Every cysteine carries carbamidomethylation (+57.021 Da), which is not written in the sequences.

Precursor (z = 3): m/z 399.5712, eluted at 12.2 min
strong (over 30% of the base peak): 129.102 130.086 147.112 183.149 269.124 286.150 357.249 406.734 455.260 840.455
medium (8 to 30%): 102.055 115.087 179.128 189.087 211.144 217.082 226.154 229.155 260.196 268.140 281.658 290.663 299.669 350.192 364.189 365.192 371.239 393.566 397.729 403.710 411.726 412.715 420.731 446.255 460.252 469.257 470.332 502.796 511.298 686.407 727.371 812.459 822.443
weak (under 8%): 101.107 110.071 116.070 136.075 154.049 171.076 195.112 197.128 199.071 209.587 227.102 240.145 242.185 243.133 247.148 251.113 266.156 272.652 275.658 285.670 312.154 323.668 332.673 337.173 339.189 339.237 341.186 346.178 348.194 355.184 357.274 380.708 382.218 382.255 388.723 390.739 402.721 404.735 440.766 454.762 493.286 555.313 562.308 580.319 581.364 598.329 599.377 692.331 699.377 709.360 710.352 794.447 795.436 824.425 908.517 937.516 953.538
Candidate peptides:
1. ERPKSELPLK 99%
Modified residues: none
Calculated mass: 1195.6925 Da
Precursor error: -0.6 ppm
Backbone bonds with an ion: 7 of 9
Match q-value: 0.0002
Measured neutral mass: 1195.692 Da
Order not fixed by the main ion series: E1-R2, P3-K4
Assigned peaks: 101.107 = K immonium | 102.055 = a1 | 129.102 = y1-H2O | 130.086 = y1-NH3 | 147.112 = y1 | 179.128 = y3++ | 183.149 = internal LP-CO | 189.087 = internal SE-CO | 199.071 = internal SE-H2O | 211.144 = internal LP | 217.082 = internal SE | 226.154 = internal PK | 242.185 = y2-H2O | 243.133 = internal EL | 247.148 = b4-H2O++ | 260.196 = y2 | 268.140 = b2-H2O | 269.124 = b2-NH3 | 286.150 = b2 | 290.663 = b5-H2O++ | 299.669 = b5++ | 339.237 = y3-H2O | 355.184 = b6-H2O++ | 357.249 = y3 | 364.189 = b6++ | 365.192 = b3-H2O | 382.255 = internal RPK | 393.566 = precursor-H2O+++ | 411.726 = b7-H2O++ | 420.731 = b7++ | 460.252 = b8-H2O++ | 469.257 = b8++ | 470.332 = y4 | 493.286 = b4-H2O | 511.298 = b4 | 555.313 = internal PKSEL | 580.319 = b5-H2O | 581.364 = y5-H2O | 598.329 = b5 | 599.377 = y5 | 686.407 = y6 | 699.377 = a6 | 709.360 = b6-H2O | 710.352 = b6-NH3 | 727.371 = b6 | 812.459 = a7 | 822.443 = b7-H2O | 840.455 = b7 | 937.516 = b8

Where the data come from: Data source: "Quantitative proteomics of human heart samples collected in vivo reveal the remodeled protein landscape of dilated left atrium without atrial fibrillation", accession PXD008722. The sample is from Homo sapiens. Sample details: material: right atrium biopsy; clinical group: mitral valve regurgitation; fraction: 11. The enzyme used for digestion was trypsin. Instrument: Q Exactive, HCD.